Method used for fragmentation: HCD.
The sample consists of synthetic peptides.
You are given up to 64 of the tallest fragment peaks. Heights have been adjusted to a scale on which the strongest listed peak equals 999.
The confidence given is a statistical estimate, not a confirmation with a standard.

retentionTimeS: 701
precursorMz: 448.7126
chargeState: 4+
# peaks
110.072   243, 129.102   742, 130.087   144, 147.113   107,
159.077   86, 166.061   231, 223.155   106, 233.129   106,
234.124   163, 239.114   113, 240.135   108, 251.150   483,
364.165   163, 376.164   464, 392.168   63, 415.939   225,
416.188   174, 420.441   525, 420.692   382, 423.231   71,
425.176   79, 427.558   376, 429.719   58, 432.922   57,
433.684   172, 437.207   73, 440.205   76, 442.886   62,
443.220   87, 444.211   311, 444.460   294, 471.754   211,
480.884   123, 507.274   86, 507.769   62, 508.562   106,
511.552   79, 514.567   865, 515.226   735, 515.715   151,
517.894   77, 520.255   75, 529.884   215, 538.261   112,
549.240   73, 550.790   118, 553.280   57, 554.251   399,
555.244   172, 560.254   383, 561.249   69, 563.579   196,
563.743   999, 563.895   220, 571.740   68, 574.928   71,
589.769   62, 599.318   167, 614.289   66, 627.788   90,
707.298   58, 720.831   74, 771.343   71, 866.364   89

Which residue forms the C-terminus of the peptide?
K, lysine.

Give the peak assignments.
y1 +K 147.113; y3 +C(cam)G 364.165; y7 866.364; y7++ 433.684; y9++ +PY 563.743; y9+++ 376.164; y10++ +K 627.788; y12+++ +GE 480.884; y13++ +T 771.343; y13+++ 514.567; y14+++ +H 560.254; y14++++ 420.441; b2 +IH 251.150; b5 +TGE 538.261; b14+++ 549.240; y1-H2O 129.102; y1-NH3 130.087; y7-NH3++ 425.176; b5-H2O 520.255; a2 223.155; precursor-H2O++++ 444.211; precursor-NH3++++ 444.460; internal TG 159.077; internal HT 239.114; imm. H 110.072; y14++++ isotope 420.692

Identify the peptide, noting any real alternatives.
IHTGEKPYAC(cam)RDC(cam)GK
Est. probability: 99%
Runners-up: none